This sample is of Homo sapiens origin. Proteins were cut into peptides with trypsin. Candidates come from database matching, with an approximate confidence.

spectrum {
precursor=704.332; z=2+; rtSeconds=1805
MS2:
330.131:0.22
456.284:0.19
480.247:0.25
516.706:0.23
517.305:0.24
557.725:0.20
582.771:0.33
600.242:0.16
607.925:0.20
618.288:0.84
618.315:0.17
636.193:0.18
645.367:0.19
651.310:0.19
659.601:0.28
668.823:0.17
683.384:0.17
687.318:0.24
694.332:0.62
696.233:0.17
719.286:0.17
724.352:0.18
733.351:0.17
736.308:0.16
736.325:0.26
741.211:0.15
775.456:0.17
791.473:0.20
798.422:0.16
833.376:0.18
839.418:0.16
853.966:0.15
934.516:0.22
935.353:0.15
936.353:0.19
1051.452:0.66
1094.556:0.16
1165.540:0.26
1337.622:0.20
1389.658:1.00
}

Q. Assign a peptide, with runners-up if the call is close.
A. ATALY[Phospho]YQQELK
Posterior probability: 0.98
Other possibilities: none

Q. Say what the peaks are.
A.
| m/z | ion |
|---|---|
| 517.305 | y4 |
| 582.771 | y8++ |
| 600.242 | b5 |
| 618.288 | y9++ |
| 645.367 | y5 |
| 668.823 | y10++ |
| 1051.452 | y7 |